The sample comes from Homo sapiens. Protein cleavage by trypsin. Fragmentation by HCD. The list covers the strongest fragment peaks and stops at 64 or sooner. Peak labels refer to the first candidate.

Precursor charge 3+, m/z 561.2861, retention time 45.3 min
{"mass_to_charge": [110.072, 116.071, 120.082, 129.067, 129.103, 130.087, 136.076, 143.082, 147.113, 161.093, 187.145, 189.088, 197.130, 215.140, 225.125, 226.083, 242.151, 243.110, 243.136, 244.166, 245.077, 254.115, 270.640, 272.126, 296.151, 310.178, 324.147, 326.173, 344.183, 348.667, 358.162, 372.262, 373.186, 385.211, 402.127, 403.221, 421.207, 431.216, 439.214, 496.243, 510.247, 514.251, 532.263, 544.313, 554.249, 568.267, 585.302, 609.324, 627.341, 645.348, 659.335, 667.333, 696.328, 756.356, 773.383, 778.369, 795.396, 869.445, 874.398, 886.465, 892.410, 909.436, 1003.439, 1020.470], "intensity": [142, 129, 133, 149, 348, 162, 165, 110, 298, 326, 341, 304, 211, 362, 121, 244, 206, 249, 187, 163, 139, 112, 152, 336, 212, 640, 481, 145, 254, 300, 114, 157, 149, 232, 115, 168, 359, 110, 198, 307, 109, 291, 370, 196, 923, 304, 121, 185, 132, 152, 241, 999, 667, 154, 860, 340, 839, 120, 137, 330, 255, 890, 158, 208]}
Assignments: 129.103 is y1-H2O, 130.087 is y1-NH3, 136.076 is imm Y, 147.113 is y1, 161.093 is a2, 187.145 is TL-CO internal, 189.088 is b2, 197.130 is TL-H2O internal, 215.140 is TL internal, 225.125 is LE-H2O internal, 242.151 is LQ internal, 243.110 is QN internal, 243.136 is LE internal, 245.077 is DE internal, 272.126 is b3-H2O, 310.178 is y2, 326.173 is TLE-H2O internal, 344.183 is TLE internal, 358.162 is LDE internal, 385.211 is b4-H2O, 403.221 is b4, 421.207 is y3-H2O, 431.216 is STLE internal, 510.247 is y8-H2O^2, 514.251 is b5-H2O, 532.263 is b5, 554.249 is y4, 627.341 is b6-H2O, 645.348 is b6, 667.333 is y5, 778.369 is y6-NH3, 795.396 is y6, 869.445 is b8-H2O, 892.410 is y7-NH3, 909.436 is y7, 1020.470 is y8-NH3
Candidates, best first:
1. TSTLELQNQLDEYK (very strong, 99%)
Theoretical neutral mass: 1680.8206 Da | Mass error: +9.4 ppm | Matched intensity: 63% | Cleavages seen: 10 of 13 | From protein: Cingulin-like protein 1 (CGNL1, Q0VF96) | Location: 966-979 | Taxon: Homo sapiens | Precursor neutral mass: 1680.836 Da | Residues the ladder does not order: T1-S2, T3-L4, D11-E12